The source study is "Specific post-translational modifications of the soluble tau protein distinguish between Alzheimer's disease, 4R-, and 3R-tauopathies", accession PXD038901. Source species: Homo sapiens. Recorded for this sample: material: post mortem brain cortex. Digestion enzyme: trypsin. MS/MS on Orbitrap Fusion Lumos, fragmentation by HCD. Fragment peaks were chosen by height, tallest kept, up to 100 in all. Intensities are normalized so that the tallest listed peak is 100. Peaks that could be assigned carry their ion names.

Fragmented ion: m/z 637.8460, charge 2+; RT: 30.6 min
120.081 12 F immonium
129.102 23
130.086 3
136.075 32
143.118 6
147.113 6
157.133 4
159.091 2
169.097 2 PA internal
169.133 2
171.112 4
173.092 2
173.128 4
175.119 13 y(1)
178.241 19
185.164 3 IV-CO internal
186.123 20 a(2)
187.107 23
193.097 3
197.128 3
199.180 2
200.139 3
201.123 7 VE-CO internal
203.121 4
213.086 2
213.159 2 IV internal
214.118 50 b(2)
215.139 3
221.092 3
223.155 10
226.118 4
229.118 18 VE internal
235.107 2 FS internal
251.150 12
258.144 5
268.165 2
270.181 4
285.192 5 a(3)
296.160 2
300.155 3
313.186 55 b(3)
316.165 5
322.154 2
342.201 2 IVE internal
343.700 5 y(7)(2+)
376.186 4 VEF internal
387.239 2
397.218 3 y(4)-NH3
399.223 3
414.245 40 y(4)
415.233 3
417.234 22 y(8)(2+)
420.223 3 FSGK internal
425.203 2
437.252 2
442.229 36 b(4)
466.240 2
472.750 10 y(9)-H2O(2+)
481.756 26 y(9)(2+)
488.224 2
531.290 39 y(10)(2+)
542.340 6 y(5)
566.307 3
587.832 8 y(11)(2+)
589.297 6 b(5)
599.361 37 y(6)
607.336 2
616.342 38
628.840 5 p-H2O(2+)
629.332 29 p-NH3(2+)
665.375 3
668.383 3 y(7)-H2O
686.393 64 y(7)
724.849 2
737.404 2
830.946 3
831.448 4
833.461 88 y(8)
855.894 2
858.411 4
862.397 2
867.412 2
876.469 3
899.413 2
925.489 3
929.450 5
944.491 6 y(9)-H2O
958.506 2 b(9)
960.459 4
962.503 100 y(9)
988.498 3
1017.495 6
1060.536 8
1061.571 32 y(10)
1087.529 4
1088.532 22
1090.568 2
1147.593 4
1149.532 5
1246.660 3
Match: [Carbamyl]-GIVEFSGKPAAR
Conf.: 0.85
Chemical formula: C56H91N17O17
Precursor error: -0.3 ppm
Explained intensity: 68%
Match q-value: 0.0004
From protein: Non-POU domain-containing octamer-binding protein (NONO, Q15233)
Protein's organism: Homo sapiens